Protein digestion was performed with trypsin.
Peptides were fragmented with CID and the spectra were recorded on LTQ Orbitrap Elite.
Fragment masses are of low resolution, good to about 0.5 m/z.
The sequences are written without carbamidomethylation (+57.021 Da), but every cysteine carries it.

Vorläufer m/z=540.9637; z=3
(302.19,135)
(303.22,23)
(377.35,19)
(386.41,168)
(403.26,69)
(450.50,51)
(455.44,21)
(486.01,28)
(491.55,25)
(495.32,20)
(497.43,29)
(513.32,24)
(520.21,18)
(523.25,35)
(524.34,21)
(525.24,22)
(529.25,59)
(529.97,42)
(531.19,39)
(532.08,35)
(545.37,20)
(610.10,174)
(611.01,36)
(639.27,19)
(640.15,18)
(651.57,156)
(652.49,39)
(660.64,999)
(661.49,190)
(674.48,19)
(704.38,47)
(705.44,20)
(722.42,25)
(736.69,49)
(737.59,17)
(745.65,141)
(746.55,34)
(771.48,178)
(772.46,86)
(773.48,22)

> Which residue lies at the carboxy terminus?
Arginine, written R.

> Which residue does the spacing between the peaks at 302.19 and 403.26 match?
Subtraction gives 101.07, which matches the residue mass of threonine (T) (101.05).

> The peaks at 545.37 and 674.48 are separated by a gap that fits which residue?
Spacing 129.11 -> glutamate (E), residue mass 129.04.

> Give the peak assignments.
* 545.37 = y4
* 674.48 = y5 +E
* 771.48 = y6 +P
* 386.41 = y6²⁺
* 450.50 = y7²⁺ +K
* 486.01 = y8²⁺ +A
* 610.10 = y10²⁺ +FT
* 660.64 = y11²⁺ +T
* 745.65 = y12²⁺ +K[+42.0106]
* 302.19 = b2 +MK[+42.0106]
* 403.26 = b3 +T
* 722.42 = b6 +FTA
* 651.57 = y11-H2O²⁺
* 704.38 = b6-H2O
* 705.44 = b6-H2O 13C
* 772.46 = y6 13C

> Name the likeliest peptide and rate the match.
MK[+42.0106]TFTAKPETVK[+42.0106]R
How sure: good

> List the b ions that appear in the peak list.
b2, b3 and b6.

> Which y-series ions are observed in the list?
y4, y5, y6, y7, y8, y10, y11 and y12.

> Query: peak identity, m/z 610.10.
The signal at m/z 610.10 corresponds to y10²⁺, namely the last 10 residues (FTAKPETVKR), charge 2+.